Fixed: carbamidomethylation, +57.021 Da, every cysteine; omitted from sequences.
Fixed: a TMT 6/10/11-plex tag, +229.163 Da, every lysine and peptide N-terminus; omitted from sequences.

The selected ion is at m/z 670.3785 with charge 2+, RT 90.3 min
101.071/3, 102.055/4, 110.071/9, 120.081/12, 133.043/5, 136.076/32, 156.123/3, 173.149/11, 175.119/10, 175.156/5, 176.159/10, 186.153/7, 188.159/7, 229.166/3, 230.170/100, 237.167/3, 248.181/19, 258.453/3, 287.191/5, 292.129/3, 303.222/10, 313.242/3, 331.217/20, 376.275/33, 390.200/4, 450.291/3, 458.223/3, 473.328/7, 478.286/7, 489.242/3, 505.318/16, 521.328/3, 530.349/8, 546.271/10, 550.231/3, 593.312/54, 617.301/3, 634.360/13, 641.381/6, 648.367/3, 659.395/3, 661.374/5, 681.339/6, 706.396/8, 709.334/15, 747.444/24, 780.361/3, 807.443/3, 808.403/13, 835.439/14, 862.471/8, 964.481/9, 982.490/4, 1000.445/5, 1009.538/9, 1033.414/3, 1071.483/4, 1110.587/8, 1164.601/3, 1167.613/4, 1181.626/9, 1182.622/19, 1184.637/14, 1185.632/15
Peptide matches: {"TFDIEEK": "50%", "TFDLEEK": "50%"}
I/L variants: identical fragment masses.
Neutral mass: 1338.742 Da
Annotation for the leading candidate:
102.055 → immonium E
120.081 → immonium F
230.170 → intact tag
303.222 → a1
331.217 → b1
376.275 → y1
450.291 → a2
478.286 → b2
505.318 → y2
593.312 → b3
634.360 → y3
661.374 → precursor-H2O++
706.396 → b4
747.444 → y4
807.443 → a5
835.439 → b5
862.471 → y5
964.481 → b6
1009.538 → y6

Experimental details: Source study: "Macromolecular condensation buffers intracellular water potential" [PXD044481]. The sample was taken from Mus musculus. Experimental condition: material: primary lung fibroblasts; tmt channels: control, hypoosmotic, hyperosmotic, low temperature, high temperature (duplicates) mixed in one run. Proteins were subjected to digestion with trypsin. The measurements used Q Exactive as the mass spectrometer and HCD for fragmentation.